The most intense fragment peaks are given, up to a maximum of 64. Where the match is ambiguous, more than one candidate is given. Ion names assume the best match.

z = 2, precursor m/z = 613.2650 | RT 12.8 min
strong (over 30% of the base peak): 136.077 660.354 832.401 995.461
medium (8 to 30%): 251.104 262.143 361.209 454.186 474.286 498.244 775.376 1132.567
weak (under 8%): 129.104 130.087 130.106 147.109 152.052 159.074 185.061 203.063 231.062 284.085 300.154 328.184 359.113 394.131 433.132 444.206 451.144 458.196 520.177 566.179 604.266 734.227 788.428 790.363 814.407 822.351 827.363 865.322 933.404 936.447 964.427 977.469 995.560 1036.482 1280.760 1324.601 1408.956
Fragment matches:
y1-NH3	130.09
immonium Y	136.08
a2	203.06
b2	231.06
y2	262.14
internal-GEL	300.15
internal-LVD	328.18
y3	361.21
b3	394.13
b4-H2O	433.13
b4	451.14
y4	474.29
y9^2	498.24
b5	566.18
p-H2O^2	604.27
y6	660.35
b7-H2O	734.23
y7	775.38
y8-H2O	814.41
y8	832.40
b8	865.32
y9-H2O	977.47
y9	995.46
Hits:
- DDYGDGELVDK, 0.99
Error: +0.7 ppm
Intensity explained: 74%
Cleavages seen: 7 of 10
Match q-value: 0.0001
Neutral mass: 1224.515 Da
Residues whose order the peaks leave open: G6-E7, D10-K11

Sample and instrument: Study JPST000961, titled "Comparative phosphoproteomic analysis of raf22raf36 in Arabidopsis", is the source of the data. Taxonomy: Arabidopsis thaliana. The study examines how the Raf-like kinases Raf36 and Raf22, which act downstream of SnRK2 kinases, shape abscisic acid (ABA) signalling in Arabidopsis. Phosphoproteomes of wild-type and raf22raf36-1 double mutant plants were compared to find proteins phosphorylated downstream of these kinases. For digestion, trypsin was used. Spectra were acquired on TripleTOF 5600.